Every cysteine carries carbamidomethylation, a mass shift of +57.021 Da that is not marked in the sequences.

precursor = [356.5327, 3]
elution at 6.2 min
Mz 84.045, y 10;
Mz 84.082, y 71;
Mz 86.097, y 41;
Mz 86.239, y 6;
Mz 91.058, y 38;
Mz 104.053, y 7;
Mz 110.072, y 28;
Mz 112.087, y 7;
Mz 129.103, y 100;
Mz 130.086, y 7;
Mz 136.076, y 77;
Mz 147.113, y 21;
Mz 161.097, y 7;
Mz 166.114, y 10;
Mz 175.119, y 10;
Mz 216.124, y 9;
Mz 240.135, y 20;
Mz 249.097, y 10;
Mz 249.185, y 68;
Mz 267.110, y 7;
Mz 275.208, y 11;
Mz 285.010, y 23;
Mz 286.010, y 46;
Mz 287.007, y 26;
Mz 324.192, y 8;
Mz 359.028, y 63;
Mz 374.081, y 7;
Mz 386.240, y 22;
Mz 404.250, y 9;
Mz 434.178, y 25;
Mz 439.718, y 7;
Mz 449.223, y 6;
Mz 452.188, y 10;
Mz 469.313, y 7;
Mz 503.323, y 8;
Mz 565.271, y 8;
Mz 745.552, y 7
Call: EHGQLVEKK [99%]
Modifications: none; Chemical formula: C46H78N14O15; Calculated mass: 1066.5771 Da; Share of listed intensity explained: 46%; Bonds covered: 6 of 8; Organism: Nasonia vitripennis; Observed mass: 1066.576 Da; Order not fixed by the main ion series: E1-H2, G3-Q4
Peak annotations: [(84.045, "imm. E-H2O"), (84.082, "imm. K-NH3"), (86.097, "imm. L/I"), (110.072, "imm. H"), (129.103, "y1-H2O"), (130.086, "y1-NH3"), (147.113, "y1"), (249.097, "b2-H2O"), (267.110, "b2"), (275.208, "y2"), (386.240, "y3-H2O"), (404.250, "y3"), (434.178, "b4-H2O"), (452.188, "b4"), (503.323, "y4"), (565.271, "b5")]

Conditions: Sample species: Nasonia vitripennis. Enzymatic digestion was performed using trypsin. Which instrument? Q Exactive HF.